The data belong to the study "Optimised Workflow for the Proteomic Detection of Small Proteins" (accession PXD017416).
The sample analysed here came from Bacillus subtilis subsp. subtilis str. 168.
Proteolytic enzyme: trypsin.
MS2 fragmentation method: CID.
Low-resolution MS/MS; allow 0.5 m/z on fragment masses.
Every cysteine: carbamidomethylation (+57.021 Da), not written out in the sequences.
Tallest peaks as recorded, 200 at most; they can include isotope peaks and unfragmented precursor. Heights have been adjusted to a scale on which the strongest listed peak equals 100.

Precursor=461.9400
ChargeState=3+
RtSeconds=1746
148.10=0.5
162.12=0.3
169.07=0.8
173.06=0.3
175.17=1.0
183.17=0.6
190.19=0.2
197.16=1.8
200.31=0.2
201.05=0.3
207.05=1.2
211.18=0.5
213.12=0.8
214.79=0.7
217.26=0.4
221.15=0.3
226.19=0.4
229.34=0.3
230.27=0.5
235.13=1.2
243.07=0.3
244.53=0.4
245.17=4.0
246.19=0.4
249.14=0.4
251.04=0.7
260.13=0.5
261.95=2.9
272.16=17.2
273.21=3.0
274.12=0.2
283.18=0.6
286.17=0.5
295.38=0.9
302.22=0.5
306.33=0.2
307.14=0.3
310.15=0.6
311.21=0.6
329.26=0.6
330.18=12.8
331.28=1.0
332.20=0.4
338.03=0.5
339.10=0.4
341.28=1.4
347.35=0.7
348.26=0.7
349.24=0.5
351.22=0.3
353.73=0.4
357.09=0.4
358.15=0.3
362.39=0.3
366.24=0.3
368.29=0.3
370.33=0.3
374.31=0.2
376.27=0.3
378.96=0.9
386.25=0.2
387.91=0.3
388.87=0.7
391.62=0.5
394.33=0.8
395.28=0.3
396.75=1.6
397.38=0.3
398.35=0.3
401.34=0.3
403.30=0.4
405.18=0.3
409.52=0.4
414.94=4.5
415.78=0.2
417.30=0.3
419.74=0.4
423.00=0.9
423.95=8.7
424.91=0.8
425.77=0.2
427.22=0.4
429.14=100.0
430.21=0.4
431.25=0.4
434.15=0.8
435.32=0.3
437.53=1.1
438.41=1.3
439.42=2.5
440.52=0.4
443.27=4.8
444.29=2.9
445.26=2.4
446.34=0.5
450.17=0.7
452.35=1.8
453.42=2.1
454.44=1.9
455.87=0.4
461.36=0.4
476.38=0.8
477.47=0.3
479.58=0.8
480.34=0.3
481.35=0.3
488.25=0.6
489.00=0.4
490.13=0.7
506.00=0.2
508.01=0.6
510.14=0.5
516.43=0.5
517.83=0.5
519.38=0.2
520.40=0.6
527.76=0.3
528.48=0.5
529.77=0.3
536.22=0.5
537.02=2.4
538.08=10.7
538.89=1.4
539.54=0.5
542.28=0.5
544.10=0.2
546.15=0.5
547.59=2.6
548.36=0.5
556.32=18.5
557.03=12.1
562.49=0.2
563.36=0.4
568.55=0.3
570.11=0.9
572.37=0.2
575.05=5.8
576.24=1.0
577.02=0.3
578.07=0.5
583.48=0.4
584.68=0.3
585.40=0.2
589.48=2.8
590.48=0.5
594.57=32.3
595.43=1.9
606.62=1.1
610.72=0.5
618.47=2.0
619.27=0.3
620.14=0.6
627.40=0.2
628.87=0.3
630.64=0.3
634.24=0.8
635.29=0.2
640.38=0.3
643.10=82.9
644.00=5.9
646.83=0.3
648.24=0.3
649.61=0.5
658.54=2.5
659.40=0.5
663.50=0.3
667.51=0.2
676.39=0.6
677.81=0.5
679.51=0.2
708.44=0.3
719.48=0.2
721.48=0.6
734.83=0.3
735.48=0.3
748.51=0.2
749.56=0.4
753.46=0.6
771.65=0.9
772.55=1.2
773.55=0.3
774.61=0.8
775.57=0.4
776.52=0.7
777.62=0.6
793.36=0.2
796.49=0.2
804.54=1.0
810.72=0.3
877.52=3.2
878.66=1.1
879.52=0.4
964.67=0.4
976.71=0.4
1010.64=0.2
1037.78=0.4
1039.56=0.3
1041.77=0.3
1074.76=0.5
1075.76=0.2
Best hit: VPIVEEKLEVTK
Certainty: 0.90
Elemental formula: C63H110N14O20
Theoretical neutral mass: 1382.8021 Da
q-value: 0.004
Protein: Stress response protein YsnF (ysnF, P94560)
Organism: Bacillus subtilis
Observed mass: 1382.798 Da
Order taken from the database: V4-E5, E6-K7, L8-K12
Peaks accounted for:
* 330.18 = y3-NH3+
* 414.94 = y7-H2O++
* 423.95 = y7++
* 429.14 = y11+++
* 538.08 = y9++
* 589.48 = y5+
* 590.48 = y5+ M+1
* 594.57 = y10++
* 643.10 = y11++